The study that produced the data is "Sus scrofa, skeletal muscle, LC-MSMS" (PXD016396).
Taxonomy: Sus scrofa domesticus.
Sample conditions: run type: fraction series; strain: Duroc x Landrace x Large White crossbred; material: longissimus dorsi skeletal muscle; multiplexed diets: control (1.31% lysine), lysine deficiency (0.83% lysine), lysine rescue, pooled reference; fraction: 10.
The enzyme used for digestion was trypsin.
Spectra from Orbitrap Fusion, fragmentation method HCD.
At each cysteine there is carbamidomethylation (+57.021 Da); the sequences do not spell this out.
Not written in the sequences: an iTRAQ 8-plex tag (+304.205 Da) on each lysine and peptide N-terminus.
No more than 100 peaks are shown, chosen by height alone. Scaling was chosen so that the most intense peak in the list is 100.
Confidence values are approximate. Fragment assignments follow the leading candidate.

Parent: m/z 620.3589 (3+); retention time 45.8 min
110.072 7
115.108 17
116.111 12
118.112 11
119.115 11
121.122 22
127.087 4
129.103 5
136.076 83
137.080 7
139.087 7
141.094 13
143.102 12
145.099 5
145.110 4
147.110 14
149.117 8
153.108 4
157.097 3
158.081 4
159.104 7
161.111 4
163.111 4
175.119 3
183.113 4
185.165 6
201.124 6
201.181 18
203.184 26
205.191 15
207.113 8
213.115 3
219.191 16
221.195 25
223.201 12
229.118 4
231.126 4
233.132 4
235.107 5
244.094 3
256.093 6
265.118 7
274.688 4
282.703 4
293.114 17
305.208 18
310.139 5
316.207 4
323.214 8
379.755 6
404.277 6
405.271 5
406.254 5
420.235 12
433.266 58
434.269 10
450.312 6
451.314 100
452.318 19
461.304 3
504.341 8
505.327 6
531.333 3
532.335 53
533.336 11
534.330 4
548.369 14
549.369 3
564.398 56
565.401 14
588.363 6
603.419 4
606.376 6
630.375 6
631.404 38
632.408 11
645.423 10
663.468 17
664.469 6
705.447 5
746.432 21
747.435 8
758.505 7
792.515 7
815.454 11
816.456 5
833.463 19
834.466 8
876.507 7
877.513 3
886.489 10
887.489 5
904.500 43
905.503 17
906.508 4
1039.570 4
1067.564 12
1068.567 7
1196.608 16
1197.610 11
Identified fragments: tag reporter at 115.108 | tag reporter at 116.111 | tag reporter at 118.112 | tag reporter at 119.115 | tag reporter at 121.122 | Y immonium at 136.076 | Y immonium M+1 at 137.080 | internal EV-CO at 201.124 | internal AY-CO at 207.113 | internal EV at 229.118 | internal AY at 235.107 | internal YE-CO at 265.118 | y2^2+ at 282.703 | internal YE at 293.114 | a1 at 405.271 | b1 at 433.266 | b1 M+1 at 434.269 | y1 at 451.314 | y1 M+1 at 452.318 | a2 at 504.341 | b2 at 532.335 | b2 M+1 at 533.336 | y2 at 564.398 | y2 M+1 at 565.401 | a3 at 603.419 | b3 at 631.404 | b3 M+1 at 632.408 | y3 at 663.468 | y3 M+1 at 664.469 | b4 at 746.432 | b4 M+1 at 747.435 | y4 at 792.515 | b5-H2O at 815.454 | b5-H2O M+1 at 816.456 | b5 at 833.463 | b5 M+1 at 834.466 | a6 at 876.507 | a6 M+1 at 877.513 | b6-H2O at 886.489 | b6-H2O M+1 at 887.489 | b6 at 904.500 | b6 M+1 at 905.503 | b6 M+2 at 906.508 | a7 at 1039.570 | b7 at 1067.564 | b7 M+1 at 1068.567 | b8 at 1196.608 | b8 M+1 at 1197.610
Best candidate: QVVDSAYEVIK
Estimated confidence: very strong, 99%
Mods: only the fixed ones
Formula: C70[13C]14H139N19[15N]2O25
Monoisotopic mass: 1858.0661 Da
Explained intensity: 68%
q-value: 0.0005